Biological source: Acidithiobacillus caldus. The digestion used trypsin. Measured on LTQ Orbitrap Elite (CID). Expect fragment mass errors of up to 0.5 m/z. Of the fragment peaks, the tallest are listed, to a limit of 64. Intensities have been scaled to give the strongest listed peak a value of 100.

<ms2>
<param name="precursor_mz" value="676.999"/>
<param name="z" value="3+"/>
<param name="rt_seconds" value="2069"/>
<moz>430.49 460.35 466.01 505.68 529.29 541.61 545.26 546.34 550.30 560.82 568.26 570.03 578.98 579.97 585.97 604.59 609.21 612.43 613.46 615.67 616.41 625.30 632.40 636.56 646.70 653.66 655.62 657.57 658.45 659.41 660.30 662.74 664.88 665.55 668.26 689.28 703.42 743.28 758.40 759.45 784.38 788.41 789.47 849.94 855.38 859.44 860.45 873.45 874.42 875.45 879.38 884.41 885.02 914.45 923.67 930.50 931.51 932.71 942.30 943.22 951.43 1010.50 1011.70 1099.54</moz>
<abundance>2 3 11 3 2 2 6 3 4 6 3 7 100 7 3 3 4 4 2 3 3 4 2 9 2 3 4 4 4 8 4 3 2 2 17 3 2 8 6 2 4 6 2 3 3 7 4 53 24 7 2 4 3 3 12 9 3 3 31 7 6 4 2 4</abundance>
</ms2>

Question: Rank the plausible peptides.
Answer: ALSTRNDDPEAASRPWDK
Reliability: confident

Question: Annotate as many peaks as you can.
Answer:
466.01,y8++
529.29,b5+
545.26,y4+
550.30,b10++
578.98,y10++
636.56,y11++
743.28,b14++
758.40,b7+
759.45,b7+ isotope
788.41,y6+
789.47,y6+ isotope
855.38,b8-H2O+
859.44,y7+
860.45,y7+ isotope
873.45,b8+
874.42,b8+ isotope
879.38,y15++
884.41,b16++
930.50,y8+
931.51,y8+ isotope
942.30,b17++
1099.54,b10+

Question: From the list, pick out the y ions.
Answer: y4, y6, y7, y8, y10, y11 and y15.

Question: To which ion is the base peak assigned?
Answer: The peak at m/z 578.98 is assigned to y10++, which represents the last 10 residues (PEAASRPWDK), charge 2+.

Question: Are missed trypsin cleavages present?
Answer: 1 left uncut: after R5.